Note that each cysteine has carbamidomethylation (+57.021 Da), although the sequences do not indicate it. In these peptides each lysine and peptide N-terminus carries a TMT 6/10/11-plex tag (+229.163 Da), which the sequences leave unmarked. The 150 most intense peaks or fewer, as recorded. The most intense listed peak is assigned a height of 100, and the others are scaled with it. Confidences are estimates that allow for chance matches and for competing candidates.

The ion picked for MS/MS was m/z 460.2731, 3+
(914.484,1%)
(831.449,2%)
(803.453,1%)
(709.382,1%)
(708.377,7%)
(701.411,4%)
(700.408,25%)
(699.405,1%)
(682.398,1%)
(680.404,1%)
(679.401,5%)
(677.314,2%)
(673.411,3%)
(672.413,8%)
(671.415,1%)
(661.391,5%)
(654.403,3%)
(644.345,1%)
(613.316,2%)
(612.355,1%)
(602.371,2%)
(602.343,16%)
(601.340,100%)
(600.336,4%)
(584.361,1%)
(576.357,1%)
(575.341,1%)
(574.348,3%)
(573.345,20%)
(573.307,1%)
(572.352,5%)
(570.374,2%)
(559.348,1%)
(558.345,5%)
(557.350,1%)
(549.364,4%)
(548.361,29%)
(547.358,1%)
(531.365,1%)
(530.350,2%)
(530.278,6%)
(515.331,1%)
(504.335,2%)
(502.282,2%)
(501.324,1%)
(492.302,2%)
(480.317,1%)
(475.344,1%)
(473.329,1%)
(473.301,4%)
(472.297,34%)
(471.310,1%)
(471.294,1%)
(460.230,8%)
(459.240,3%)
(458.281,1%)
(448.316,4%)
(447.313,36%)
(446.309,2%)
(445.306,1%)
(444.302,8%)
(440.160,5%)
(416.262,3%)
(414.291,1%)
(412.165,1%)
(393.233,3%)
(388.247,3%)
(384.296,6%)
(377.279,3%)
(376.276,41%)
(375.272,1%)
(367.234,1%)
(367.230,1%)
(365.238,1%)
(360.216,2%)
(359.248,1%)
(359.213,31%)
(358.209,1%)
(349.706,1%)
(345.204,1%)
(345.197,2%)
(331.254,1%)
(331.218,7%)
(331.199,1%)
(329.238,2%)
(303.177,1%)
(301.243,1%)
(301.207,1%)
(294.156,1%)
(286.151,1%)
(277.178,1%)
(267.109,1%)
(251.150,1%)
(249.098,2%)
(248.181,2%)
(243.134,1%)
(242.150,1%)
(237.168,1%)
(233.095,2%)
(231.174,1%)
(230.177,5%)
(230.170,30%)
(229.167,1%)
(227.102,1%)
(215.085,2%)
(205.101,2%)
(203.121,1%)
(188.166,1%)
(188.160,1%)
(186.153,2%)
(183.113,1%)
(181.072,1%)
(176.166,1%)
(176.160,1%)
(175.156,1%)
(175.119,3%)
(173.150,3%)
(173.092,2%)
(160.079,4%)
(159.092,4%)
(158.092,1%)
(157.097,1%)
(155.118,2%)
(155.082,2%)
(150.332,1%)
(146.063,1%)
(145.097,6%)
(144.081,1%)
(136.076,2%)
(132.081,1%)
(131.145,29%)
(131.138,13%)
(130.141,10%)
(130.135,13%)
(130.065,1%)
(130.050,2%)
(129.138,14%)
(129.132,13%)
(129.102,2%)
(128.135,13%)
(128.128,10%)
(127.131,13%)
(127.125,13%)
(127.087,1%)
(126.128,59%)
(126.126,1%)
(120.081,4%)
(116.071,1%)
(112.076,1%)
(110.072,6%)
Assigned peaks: 376.276 [y1 +K] | 447.313 [y2 +A] | 548.361 [y3 +T] | 679.401 [y4 +M] | 303.177 [y6 3+ +EV] | 359.213 [b1 +E] | 472.297 [b2 +L] | 601.340 [b3 +E] | 700.408 [b4 +V] | 831.449 [b5 +M] | 359.248 [y1-NH3] | 530.350 [y3-H2O] | 661.391 [y4-H2O] | 331.199 [y4-H2O 2+] | 682.398 [b4-H2O] | 914.484 [b6-H2O] | 331.218 [a1] | 444.302 [a2] | 573.345 [a3] | 672.413 [a4] | 803.453 [a5] | 145.097 [int(TA-CO)] | 155.082 [int(TA-H2O)] | 173.092 [int(TA)] | 205.101 [int(MT-CO)] | 215.085 [int(MT-H2O)] | 233.095 [int(MT)] | 243.134 [int(LE)] | 230.170 [intact tag] | 126.126 [reporter ion] | 126.128 [reporter ion] | 127.125 [reporter ion] | 127.131 [reporter ion] | 128.128 [reporter ion] | 128.135 [reporter ion] | 129.132 [reporter ion] | 129.138 [reporter ion] | 130.135 [reporter ion] | 130.141 [reporter ion] | 131.138 [reporter ion] | 131.145 [reporter ion] | 231.174 [intact tag M+1] | 360.216 [b1 M+1] | 377.279 [y1 M+1] | 445.306 [a2 M+1] | 448.316 [y2 M+1] | 473.301 [b2 M+1] | 549.364 [y3 M+1] | 574.348 [a3 M+1] | 602.343 [b3 M+1] | 673.411 [a4 M+1] | 680.404 [y4 M+1] | 701.411 [b4 M+1]
First choice: ELEVMTAK
ID confidence: 99%
Competing matches: none
Molecular formula: C55[13C]8H109N11[15N]2O18S
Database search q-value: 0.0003
Protein match: Nuclear mitotic apparatus protein 1 (NUMA1, Q14980)
Measured neutral mass: 1377.797 Da
Residues the ladder does not order: none

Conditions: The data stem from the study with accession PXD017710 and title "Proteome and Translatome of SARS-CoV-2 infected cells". Organism of origin: Homo sapiens. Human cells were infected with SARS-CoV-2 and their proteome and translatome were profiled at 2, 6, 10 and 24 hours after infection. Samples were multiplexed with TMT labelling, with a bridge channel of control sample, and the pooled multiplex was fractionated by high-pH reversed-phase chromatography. Recorded for this sample: run type: fraction series; material: cells; fraction: 4. Proteolytic enzyme: trypsin. Instrument and fragmentation method: Q Exactive HF, HCD.